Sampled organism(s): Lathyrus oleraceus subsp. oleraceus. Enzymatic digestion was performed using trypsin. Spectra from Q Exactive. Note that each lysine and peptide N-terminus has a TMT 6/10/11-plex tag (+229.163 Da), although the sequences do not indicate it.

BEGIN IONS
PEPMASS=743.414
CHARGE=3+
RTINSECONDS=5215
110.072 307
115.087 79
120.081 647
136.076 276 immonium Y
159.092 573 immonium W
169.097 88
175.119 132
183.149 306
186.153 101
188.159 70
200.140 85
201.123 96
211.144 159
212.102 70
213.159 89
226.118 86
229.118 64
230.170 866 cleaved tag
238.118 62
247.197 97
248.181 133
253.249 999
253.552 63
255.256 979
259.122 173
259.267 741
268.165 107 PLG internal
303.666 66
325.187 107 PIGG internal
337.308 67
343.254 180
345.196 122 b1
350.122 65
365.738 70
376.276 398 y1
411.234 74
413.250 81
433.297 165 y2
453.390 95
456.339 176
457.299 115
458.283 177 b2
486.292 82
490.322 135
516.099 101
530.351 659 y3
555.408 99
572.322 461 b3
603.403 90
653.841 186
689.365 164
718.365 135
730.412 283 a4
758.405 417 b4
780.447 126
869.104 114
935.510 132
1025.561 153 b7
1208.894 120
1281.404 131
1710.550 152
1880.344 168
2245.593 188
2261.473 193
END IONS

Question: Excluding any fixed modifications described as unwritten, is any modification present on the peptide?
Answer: Modifications to report: none.

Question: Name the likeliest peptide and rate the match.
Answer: DINWPLGWPIGGYPGK (confidence 0.99)

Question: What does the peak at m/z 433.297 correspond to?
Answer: The signal at m/z 433.297 corresponds to y2, namely the last 2 residues (GK), charge 1+.

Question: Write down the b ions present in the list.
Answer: b1, b2, b3, b4 and b7.

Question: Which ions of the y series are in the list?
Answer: y1, y2 and y3.